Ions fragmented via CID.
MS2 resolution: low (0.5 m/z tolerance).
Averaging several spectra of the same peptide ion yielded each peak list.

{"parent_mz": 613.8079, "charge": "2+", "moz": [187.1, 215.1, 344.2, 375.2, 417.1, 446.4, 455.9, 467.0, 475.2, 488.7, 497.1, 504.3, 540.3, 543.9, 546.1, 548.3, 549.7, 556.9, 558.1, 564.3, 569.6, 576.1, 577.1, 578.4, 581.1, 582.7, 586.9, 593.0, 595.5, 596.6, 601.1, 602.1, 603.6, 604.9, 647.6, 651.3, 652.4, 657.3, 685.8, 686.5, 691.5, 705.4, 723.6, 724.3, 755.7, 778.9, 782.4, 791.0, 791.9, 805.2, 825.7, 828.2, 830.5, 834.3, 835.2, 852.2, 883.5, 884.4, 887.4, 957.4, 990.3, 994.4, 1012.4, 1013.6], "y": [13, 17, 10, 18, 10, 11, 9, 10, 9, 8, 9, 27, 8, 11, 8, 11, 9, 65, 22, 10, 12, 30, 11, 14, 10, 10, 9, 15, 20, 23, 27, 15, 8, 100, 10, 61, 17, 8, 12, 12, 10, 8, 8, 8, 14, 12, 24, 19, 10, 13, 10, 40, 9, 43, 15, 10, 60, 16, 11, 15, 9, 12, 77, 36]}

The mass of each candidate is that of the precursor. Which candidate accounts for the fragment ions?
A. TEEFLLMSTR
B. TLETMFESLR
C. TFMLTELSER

Answer: B, TLETMFESLR.

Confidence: 0.99
Peak identities: 187.1 is a2, 215.1 is b2, 344.2 is b3, 375.2 is y3, 504.3 is y4, 576.1 is b5, 577.1 is b5 isotope, 604.9 is prec-H2O++, 651.3 is y5, 652.4 is y5 isotope, 782.4 is y6, 834.3 is b7-H2O, 835.2 is b7-H2O isotope, 883.5 is y7, 884.4 is y7 isotope, 994.4 is y8-H2O, 1012.4 is y8, 1013.6 is y8 isotope